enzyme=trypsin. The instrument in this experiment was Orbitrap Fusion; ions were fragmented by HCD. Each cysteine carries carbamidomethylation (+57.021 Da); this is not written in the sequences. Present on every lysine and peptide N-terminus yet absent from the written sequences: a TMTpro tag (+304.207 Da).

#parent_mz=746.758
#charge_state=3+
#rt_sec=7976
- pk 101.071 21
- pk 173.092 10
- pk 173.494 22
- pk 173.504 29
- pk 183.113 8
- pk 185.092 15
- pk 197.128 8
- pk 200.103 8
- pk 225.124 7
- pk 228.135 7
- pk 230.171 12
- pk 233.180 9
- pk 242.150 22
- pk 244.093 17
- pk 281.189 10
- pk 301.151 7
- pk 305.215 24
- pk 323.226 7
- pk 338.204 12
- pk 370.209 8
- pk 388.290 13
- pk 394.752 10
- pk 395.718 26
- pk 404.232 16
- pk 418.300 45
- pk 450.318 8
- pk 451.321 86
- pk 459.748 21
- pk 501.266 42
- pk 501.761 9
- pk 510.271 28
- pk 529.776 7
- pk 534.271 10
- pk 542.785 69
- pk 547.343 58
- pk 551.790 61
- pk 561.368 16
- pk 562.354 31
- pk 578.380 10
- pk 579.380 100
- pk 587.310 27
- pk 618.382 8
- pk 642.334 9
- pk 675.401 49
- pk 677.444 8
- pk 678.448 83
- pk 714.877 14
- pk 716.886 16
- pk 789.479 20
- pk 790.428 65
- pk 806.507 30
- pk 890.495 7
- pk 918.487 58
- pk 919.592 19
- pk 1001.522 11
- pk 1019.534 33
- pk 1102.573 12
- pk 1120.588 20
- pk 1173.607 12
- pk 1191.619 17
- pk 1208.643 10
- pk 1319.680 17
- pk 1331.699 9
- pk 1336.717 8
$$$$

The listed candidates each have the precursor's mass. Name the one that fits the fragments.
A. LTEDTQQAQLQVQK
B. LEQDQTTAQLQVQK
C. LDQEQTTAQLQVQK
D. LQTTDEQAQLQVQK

B
Matched b and y ion counts: 9 for A, 14 for B, 12 for C and 9 for D.

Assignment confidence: confident
Matched peaks: immonium Q 101.071 | internal-TA 173.092 | internal-AQ 200.103 | internal-QV 228.135 | internal-QL 242.150 | internal-QD 244.093 | internal-TAQ 301.151 | whole tag 305.215 | internal-QLQ 370.209 | b1+ 418.300 | y1+ 451.321 | b2+ 547.343 | y2-H2O+ 561.368 | y2-NH3+ 562.354 | y2+ 579.380 | b3+ 675.401 | y3+ 678.448 | y4-NH3+ 789.479 | b4+ 790.428 | y4+ 806.507 | a5+ 890.495 | b5+ 918.487 | y5+ 919.592 | b6-H2O+ 1001.522 | b6+ 1019.534 | b7-H2O+ 1102.573 | b7+ 1120.588 | b8-H2O+ 1173.607 | b8+ 1191.619 | b9+ 1319.680